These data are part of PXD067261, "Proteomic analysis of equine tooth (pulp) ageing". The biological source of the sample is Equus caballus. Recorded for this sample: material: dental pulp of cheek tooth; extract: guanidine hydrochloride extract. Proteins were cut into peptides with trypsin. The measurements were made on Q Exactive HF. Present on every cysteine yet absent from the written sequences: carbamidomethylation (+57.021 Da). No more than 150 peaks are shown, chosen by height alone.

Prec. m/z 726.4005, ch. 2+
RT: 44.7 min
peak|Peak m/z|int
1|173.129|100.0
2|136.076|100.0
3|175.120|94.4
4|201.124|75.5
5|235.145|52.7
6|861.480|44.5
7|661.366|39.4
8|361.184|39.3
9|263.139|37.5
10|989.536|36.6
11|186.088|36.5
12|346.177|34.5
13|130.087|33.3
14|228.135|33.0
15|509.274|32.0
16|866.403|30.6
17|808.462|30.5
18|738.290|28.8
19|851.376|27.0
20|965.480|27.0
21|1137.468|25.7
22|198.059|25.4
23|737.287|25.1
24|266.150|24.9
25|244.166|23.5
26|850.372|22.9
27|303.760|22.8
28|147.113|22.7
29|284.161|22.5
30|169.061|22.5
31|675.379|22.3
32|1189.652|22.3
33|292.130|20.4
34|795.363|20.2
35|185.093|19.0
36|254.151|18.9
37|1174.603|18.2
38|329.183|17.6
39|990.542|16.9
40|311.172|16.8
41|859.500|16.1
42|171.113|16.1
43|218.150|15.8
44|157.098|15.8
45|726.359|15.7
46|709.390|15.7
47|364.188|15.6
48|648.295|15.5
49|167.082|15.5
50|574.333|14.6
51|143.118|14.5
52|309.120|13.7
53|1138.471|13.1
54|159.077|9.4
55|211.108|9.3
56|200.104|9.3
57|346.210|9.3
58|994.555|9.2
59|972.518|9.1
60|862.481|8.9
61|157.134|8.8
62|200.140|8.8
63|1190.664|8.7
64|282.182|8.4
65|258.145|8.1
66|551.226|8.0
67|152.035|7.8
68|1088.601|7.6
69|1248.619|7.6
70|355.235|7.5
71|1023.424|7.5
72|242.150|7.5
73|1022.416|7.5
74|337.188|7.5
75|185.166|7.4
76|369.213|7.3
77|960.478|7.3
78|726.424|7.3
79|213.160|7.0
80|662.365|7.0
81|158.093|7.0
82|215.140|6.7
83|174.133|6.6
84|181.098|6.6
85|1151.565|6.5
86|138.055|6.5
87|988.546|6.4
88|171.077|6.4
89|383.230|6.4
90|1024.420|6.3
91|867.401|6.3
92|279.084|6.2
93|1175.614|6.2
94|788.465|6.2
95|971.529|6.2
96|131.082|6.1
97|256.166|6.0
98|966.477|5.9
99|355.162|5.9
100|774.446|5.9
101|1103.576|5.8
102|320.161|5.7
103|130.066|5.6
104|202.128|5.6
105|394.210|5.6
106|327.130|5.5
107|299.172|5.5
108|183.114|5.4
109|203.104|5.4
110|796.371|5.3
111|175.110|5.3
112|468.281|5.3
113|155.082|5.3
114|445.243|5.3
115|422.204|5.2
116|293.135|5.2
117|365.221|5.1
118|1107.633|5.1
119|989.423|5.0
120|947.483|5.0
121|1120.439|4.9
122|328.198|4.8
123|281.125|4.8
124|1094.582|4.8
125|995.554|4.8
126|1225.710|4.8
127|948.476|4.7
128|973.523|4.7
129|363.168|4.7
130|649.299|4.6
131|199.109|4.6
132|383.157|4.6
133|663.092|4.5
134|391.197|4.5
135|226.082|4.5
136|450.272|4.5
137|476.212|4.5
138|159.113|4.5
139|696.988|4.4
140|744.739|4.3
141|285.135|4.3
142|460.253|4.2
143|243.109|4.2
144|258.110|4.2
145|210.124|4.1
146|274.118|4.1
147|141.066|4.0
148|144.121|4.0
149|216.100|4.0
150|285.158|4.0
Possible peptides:
1. YVTVQSISGTGALR (0.99)
Modifications: none
Formula: C63H106N18O21
Theoretical neutral mass: 1450.7780 Da
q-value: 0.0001
Protein match: Aspartate aminotransferase, mitochondrial (GOT2, P08907)
Residues the ladder does not order: Y1-V2, G9-L13
Annotated peaks: 175.120 [y1] | 574.333 [y6] | 661.366 [y7] | 774.446 [y8] | 861.480 [y9] | 989.536 [y10] | 1088.601 [y11] | 1189.652 [y12] | 263.139 [b2] | 364.188 [b3] | 158.093 [y1-NH3] | 971.529 [y10-H2O] | 972.518 [y10-NH3] | 346.177 [b3-H2O] | 445.243 [b4-H2O] | 235.145 [a2] | 216.100 [GTG internal] | 242.150 [GAL internal] | 258.145 [ISG internal] | 311.172 [TVQ-H2O internal] | 329.183 [TVQ internal] | 136.076 [imm(Y)] | 662.365 [y7 13C] | 862.481 [y9 13C] | 973.523 [y10-NH3 13C] | 990.542 [y10 13C] | 1190.664 [y12 13C]
Probably co-isolated: TTPSVVAFTADGER, 2+, precursor 725.87. Ions: 203.104 [b2] | 361.184 [y3] | 476.212 [y4] | 648.295 [y6] | 795.363 [y7] | 866.403 [y8] | 1151.565 [y11] | 1248.619 [y12]